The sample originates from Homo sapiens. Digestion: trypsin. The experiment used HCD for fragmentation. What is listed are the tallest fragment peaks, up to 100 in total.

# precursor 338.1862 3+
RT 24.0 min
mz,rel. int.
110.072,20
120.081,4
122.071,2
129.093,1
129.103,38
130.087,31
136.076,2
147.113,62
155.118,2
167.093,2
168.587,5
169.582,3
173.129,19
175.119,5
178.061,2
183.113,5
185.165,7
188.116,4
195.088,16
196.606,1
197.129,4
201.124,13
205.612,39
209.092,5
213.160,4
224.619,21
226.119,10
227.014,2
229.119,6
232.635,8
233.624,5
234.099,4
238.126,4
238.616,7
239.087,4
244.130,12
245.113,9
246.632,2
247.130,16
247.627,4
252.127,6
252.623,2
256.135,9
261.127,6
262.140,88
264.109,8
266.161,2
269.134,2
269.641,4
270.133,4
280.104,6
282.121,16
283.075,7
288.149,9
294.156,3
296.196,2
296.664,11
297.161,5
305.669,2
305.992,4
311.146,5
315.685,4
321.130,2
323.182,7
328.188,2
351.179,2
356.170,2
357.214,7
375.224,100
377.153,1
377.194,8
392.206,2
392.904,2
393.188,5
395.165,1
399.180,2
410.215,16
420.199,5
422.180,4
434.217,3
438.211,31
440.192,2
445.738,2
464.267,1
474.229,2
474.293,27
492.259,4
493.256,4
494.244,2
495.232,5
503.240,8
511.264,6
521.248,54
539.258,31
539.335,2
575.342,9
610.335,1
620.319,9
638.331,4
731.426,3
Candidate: SGHGVTVLDK
Assignment confidence: confident
Modifications: none | Elemental formula: C43H73N13O15 | Theoretical neutral mass: 1011.5349 Da | Bond coverage: 6 of 9 | Protein: Kelch-like protein 15 (KLHL15, Q96M94) | Location: 533-542 | Organism: Homo sapiens | Stretches of unproven order: S1-H3, G4-V5
Marked peaks: {"110.07": "imm(H)", "129.10": "y_1-18", "130.09": "y_1-17", "147.11": "y_1", "167.09": "int. GH-28", "173.13": "int. VT-28", "183.11": "int. VT-18", "185.17": "int. VL-28", "188.12": "y_3^2+", "195.09": "int. GH", "201.12": "int. VT", "213.16": "int. VL", "229.12": "int. LD", "244.13": "y_2-18", "245.11": "y_2-17", "261.13": "b_6-18^2+", "262.14": "y_2", "264.11": "b_3-18", "270.13": "b_6^2+", "282.12": "b_3", "294.16": "int. HGV", "321.13": "b_4-18", "328.19": "int. VLD", "351.18": "int. GHGV", "357.21": "y_3-18", "375.22": "y_3", "410.22": "a_5", "420.20": "b_5-18", "438.21": "b_5", "474.29": "y_4", "511.26": "a_6", "521.25": "b_6-18", "539.26": "b_6", "575.34": "y_5", "610.34": "a_7", "620.32": "b_7-18", "638.33": "b_7", "731.43": "y_7"}